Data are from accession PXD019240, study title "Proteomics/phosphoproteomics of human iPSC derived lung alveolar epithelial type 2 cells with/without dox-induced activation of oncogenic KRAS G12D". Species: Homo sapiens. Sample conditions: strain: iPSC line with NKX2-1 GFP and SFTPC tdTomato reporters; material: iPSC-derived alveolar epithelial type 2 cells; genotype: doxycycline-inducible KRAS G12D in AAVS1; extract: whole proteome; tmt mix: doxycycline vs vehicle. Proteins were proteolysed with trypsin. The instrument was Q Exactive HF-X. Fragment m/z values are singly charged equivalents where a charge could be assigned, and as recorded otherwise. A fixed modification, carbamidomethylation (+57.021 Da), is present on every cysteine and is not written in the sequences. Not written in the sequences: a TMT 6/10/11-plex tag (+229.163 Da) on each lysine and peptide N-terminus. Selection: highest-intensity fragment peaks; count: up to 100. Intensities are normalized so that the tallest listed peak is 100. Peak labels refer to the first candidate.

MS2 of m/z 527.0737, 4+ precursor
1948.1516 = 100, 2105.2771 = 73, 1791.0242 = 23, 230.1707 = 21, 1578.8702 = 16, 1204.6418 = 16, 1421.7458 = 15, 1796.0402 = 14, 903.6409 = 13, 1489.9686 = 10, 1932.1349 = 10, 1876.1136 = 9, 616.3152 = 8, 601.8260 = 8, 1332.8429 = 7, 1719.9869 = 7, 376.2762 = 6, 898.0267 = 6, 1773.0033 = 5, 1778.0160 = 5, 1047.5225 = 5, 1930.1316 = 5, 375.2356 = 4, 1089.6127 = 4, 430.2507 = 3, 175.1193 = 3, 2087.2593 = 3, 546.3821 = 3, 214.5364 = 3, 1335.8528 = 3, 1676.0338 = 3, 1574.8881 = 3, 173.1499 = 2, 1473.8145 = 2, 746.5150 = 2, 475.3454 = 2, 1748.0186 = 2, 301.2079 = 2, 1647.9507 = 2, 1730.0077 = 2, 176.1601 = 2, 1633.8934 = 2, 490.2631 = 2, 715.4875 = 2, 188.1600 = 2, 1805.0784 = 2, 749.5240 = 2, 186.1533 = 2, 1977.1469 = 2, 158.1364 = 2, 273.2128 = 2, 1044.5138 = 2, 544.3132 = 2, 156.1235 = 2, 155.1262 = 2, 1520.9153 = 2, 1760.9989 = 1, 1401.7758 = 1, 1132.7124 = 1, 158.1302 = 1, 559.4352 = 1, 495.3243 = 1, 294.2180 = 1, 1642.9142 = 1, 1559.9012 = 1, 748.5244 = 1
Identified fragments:
ion	m/z
whole tag	230.17
a(1)	273.21
b(1)	301.21
y(1)	376.28
b(2)	430.25
y(2)	475.35
b(6)(2+)	544.31
y(3)	546.38
b(7)(2+)	601.83
b(4)	616.32
y(4)	903.64
y(6)	1132.71
y(7)	1489.97
b(8)	1559.90
y(9)	1676.03
b(10)	1730.01
y(10)	1805.08
parent	2105.28
First choice: AEADKNDKAVK (prob. 0.90)
Modified residues: only the fixed ones
Precursor error: -0.3 ppm
Share of listed intensity explained: 34%
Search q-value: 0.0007
Precursor neutral mass: 2104.266 Da
Order taken from the database: A3-D4